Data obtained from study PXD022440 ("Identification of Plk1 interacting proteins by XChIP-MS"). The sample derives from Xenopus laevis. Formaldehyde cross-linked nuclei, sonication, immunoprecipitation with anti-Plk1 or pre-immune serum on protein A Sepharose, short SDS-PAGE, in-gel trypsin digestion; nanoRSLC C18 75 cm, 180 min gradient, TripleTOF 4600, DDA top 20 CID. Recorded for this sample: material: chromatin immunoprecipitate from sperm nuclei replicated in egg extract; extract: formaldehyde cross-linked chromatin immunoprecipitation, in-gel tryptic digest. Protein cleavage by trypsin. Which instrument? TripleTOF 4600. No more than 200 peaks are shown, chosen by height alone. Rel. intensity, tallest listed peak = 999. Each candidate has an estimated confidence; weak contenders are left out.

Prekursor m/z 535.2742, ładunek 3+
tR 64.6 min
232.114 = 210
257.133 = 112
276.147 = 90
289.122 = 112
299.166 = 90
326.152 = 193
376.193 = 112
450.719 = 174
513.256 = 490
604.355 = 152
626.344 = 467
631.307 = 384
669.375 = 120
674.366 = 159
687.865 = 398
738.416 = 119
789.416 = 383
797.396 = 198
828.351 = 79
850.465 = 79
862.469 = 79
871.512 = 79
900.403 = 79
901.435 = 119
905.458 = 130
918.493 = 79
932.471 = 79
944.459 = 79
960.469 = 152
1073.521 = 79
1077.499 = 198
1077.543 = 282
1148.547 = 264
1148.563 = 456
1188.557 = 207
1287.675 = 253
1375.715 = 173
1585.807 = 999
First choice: QTILAC(+57.02)QYLHSNR
Confidence: high, 99%
Theoretical neutral mass: 1602.7937 Da
Backbone bonds with an ion: 8 of 12
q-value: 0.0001
Protein: Serine/threonine-protein kinase PLK (plk1.L, A0A974C1H5)
Protein positions: 150-162
Annotation:
- 513.26: y4
- 626.34: y5
- 687.87: y11^2
- 631.31: y10^2
- 789.42: y6
- 1148.55: y9
- 797.40: b7-H2O
- 1077.50: y8
- 450.72: y7-NH3^2
- 960.47: b8-H2O
- 257.13: y4^2
- 376.19: y3